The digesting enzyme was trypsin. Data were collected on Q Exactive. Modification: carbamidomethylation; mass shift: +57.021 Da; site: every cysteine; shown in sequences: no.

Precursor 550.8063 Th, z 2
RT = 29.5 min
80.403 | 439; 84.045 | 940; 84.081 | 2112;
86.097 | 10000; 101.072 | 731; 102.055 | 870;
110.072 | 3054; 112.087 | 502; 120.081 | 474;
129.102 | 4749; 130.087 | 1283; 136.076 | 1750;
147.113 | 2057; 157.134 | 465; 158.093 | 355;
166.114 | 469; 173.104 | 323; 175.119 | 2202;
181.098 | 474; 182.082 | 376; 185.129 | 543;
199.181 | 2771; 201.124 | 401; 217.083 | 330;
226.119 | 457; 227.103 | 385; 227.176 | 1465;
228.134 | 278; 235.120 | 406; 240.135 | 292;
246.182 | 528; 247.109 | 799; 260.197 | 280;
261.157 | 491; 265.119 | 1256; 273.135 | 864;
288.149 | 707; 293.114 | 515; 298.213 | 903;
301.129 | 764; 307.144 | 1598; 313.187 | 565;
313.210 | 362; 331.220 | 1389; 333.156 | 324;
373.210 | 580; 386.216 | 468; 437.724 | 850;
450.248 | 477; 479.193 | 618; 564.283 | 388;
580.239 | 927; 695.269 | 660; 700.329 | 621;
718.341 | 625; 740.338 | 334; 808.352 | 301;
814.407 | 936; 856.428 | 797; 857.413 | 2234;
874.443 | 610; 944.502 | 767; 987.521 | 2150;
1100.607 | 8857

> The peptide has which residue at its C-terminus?
Arginine (R).

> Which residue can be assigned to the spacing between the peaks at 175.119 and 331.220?
The residue mass of arginine (R) is 156.101, which matches the gap of 156.101.

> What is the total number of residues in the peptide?
The peptide has 9 residues.

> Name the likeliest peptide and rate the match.
IIALDEDRR [confident]

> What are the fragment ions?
[(175.119, "y1"), (331.220, "y2"), (288.149, "y4++"), (874.443, "y7"), (437.724, "y7++"), (987.521, "y8"), (227.176, "b2"), (298.213, "b3"), (158.093, "y1-NH3"), (313.210, "y2-H2O"), (856.428, "y7-H2O"), (857.413, "y7-NH3"), (199.181, "a2"), (1100.607, "parent"), (84.045, "imm(E-H2O)"), (86.097, "imm(L/I)"), (102.055, "imm(E)"), (112.087, "imm(R-NH3)")]
Likely co-fragmented peptide: EYLDTGDCK, 2+, precursor 550.73. Ions: y1 147.113, b2 293.114, y2 307.144, y4 479.193, y5 580.239, y6 695.269, y7 808.352